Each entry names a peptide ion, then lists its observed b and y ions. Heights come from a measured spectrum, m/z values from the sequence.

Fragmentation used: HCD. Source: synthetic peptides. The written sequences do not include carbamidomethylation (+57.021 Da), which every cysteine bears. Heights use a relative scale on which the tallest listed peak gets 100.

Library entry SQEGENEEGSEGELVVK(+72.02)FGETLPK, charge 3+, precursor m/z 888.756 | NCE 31
[147.113,25] (y1+)
[216.098,38] (b2+)
[244.166,100] (y2+)
[345.140,10] (b3+)
[357.250,16] (y3+)
[402.162,4] (b4+)
[458.297,35] (y4+)
[531.205,3] (b5+)
[545.811,24] (y9++)
[587.340,11] (y5+)
[644.361,16] (y6+)
[645.247,5] (b6+)
[651.887,3] (y11++)
[716.408,2] (y12++)
[744.919,5] (y13++)
[774.290,4] (b7+)
[791.430,84] (y7+)
[903.333,10] (b8+)
[937.419,7] (b17++)
[991.546,33] (y8+)
[1010.510,3] (y18++)
[1047.386,1] (b10+)
[1090.614,39] (y9+)
[1176.429,3] (b11+)
[1189.683,18] (y10+)
[1211.051,6] (b22++)
[1302.767,6] (y11+)
[1362.493,23] (b13+)
[1475.577,3] (b14+)
[1488.831,11] (y13+)
[1574.645,5] (b15+)
[1673.714,2] (b16+)

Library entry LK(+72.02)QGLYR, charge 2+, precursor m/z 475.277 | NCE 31
[175.119,29] (y1+)
[314.207,30] (b2+)
[338.182,7] (y2+)
[388.221,1] (b6++)
[418.735,10] (y6++)
[442.266,3] (b3+)
[451.266,1] (y3+)
[499.287,1] (b4+)
[508.288,36] (y4+)
[612.372,1] (b5+)
[636.346,100] (y5+)
[775.435,1] (b6+)
[836.462,26] (y6+)

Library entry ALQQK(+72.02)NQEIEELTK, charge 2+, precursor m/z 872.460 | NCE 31
[147.113,54] (y1+)
[185.128,58] (b2+)
[248.160,76] (y2+)
[313.187,55] (b3+)
[361.245,51] (y3+)
[441.246,31] (b4+)
[490.287,47] (y4+)
[563.299,2] (b9++)
[619.330,49] (y5+)
[641.362,21] (b5+)
[652.341,10] (y10++)
[732.414,53] (y6+)
[755.405,4] (b6+)
[780.399,18] (y12++)
[836.941,1] (y13++)
[861.456,46] (y7+)
[883.463,2] (b7+)
[989.515,35] (y8+)
[1012.506,1] (b8+)
[1103.558,100] (y9+)
[1125.590,2] (b9+)
[1254.632,1] (b10+)
[1303.674,76] (y10+)
[1431.733,37] (y11+)
[1559.791,7] (y12+)

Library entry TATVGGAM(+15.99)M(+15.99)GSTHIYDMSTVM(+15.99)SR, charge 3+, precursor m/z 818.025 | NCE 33
[173.092,100] (b2+)
[175.119,21] (y1+)
[262.151,14] (y2+)
[274.140,64] (b3+)
[373.208,5] (b4+)
[409.186,18] (y3+)
[508.255,8] (y4+)
[609.302,9] (y5+)
[678.308,13] (y11++)
[696.334,22] (y6+)
[728.832,16] (y12++)
[800.858,13] (y14++)
[827.375,31] (y7+)
[874.376,12] (y15++)
[942.402,28] (y8+)
[1011.923,14] (y18++)
[1040.434,46] (y19++)
[1089.968,10] (y20++)
[1105.465,75] (y9+)
[1140.492,6] (y21++)
[1218.549,25] (y10+)
[1355.608,18] (y11+)
[1456.656,9] (y12+)
[1543.688,5] (y13+)

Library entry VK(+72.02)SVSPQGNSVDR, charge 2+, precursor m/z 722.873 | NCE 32
[175.119,34] (y1+)
[300.192,47] (b2+)
[387.224,20] (b3+)
[389.214,1] (y3+)
[436.715,7] (y8++)
[476.246,7] (y4+)
[480.231,2] (y9++)
[486.292,2] (b4+)
[573.324,2] (b5+)
[647.311,14] (y6+)
[673.339,3] (y12++)
[775.369,3] (y7+)
[872.422,48] (y8+)
[959.454,54] (y9+)
[969.500,1] (b9+)
[1058.522,14] (y10+)
[1145.555,100] (y11+)

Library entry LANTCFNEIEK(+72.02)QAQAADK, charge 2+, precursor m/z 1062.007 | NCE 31
[147.113,31] (y1+)
[185.128,16] (b2+)
[262.140,63] (y2+)
[299.171,18] (b3+)
[333.177,46] (y3+)
[400.219,38] (b4+)
[404.214,75] (y4+)
[532.273,34] (y5+)
[603.310,53] (y6+)
[731.368,66] (y7+)
[760.856,13] (b12++)
[895.923,5] (b15++)
[931.484,33] (y8+)
[1005.465,2] (y17++)
[1060.527,100] (y9+)
[1063.488,1] (b9+)
[1173.611,68] (y10+)
[1302.654,24] (y11+)
[1392.646,2] (b11+)
[1416.697,52] (y12+)
[1520.705,5] (b12+)
[1563.765,29] (y13+)

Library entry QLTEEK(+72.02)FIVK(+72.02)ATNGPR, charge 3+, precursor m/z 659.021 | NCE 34
[175.119,17] (y1+)
[242.150,8] (b2+)
[272.172,4] (y2+)
[308.164,2] (y6++)
[329.193,13] (y3+)
[343.198,3] (b3+)
[401.203,9] (b6++)
[408.222,10] (y7++)
[443.236,14] (y4+)
[457.756,6] (y8++)
[472.240,4] (b4+)
[544.284,46] (y5+)
[601.283,11] (b5+)
[615.321,95] (y6+)
[801.399,28] (b6+)
[815.437,100] (y7+)
[914.505,92] (y8+)
[948.467,20] (b7+)
[1027.589,21] (y9+)
[1061.551,3] (b8+)
[1160.620,5] (b9+)
[1174.658,8] (y10+)

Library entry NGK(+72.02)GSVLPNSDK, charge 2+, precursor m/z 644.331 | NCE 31
[147.113,13] (y1+)
[172.072,5] (b2+)
[262.140,6] (y2+)
[308.158,1] (b6++)
[349.172,16] (y3+)
[413.227,5] (b8++)
[463.215,5] (y4+)
[470.248,3] (b9++)
[516.241,2] (b5+)
[558.798,4] (y10++)
[560.267,100] (y5+)
[571.278,1] (b11++)
[615.310,1] (b6+)
[673.352,27] (y6+)
[728.394,2] (b7+)
[772.420,17] (y7+)
[859.452,21] (y8+)
[916.473,71] (y9+)
[1116.589,1] (y10+)
[1173.611,2] (y11+)